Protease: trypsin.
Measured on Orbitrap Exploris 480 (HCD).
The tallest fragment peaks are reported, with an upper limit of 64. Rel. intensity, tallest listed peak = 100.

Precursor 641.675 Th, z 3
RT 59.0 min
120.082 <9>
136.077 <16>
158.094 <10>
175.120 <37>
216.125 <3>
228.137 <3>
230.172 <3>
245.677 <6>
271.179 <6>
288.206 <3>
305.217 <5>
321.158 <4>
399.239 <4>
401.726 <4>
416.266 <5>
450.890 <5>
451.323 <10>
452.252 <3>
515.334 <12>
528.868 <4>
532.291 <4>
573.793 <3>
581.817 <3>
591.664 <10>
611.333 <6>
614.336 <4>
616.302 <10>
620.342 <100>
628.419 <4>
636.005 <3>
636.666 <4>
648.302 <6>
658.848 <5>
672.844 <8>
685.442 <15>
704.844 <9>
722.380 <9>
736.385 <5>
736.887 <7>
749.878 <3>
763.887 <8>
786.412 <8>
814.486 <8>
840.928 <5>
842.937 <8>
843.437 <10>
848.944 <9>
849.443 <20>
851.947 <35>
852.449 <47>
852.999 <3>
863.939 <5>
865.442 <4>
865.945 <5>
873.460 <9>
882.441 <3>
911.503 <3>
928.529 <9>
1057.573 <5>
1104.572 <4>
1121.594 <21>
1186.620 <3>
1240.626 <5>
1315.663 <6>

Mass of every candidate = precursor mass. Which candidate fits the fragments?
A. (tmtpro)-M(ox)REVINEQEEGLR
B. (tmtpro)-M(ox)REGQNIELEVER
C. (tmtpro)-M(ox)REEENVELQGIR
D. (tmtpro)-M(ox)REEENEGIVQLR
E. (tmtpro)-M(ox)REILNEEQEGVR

Pick D, (tmtpro)-M(ox)REEENEGIVQLR.

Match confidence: high, 99%
Labelled peaks:
- prec-CH4SO+++, 620.34
- y1, 175.12
- y6, 685.44
- y4, 515.33
- y1-NH3, 158.09
- y8, 928.53
- b9++, 704.84
- y7, 814.49
- y12++ iso1, 736.89
- b8++, 648.30
- y2-NH3, 271.18
- y11, 1315.66
- y12++, 736.39
- tag ion, 305.22
- y9, 1057.57
- y3, 416.27
- b12-H2O++, 865.95
- y3-NH3, 399.24
- y5, 628.42
- y2, 288.21
- b1, 452.25
- y10, 1186.62
- y8-NH3, 911.50
- prec-NH3+++, 636.01